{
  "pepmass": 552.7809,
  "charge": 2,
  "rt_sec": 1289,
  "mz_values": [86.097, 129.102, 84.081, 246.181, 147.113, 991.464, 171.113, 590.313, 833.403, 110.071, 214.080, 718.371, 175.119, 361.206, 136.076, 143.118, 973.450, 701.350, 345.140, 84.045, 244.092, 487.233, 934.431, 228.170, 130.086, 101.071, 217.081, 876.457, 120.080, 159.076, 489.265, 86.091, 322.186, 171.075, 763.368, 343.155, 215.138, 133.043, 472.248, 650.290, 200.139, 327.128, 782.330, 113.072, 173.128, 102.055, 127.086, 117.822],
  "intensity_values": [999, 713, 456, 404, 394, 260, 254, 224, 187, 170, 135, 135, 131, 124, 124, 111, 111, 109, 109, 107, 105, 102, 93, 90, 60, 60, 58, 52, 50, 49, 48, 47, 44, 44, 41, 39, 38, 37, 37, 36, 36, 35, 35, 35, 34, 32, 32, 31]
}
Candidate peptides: {"LGTDQTQDVK": "high, 99%"}
Mods: none | Chemical formula: C45H77N13O19 | Matched intensity: 80% | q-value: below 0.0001 | Protein's organism: Dreissena polymorpha
Identified fragments:
84.045: imm(Q-NH3)
84.081: imm(K-NH3)
86.097: imm(L/I)
101.071: imm(Q)
129.102: y1-H2O
130.086: y1-NH3
143.118: a2
147.113: y1
159.076: internal GT
171.113: b2
217.081: internal TD
228.170: y2-H2O
244.092: internal DQ
246.181: y2
327.128: internal TDQ-H2O
345.140: internal TDQ
361.206: y3
487.233: y9-H2O++
489.265: y4
590.313: y5
701.350: y6-NH3
718.371: y6
833.403: y7
973.450: y9-H2O
991.464: y9

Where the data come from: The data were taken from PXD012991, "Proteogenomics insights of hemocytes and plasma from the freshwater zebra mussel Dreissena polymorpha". Origin (species): Dreissena polymorpha. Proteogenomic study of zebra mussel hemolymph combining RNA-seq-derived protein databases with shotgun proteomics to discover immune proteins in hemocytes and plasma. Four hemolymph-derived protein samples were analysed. Proteolysis was carried out with trypsin. Acquired on Q Exactive.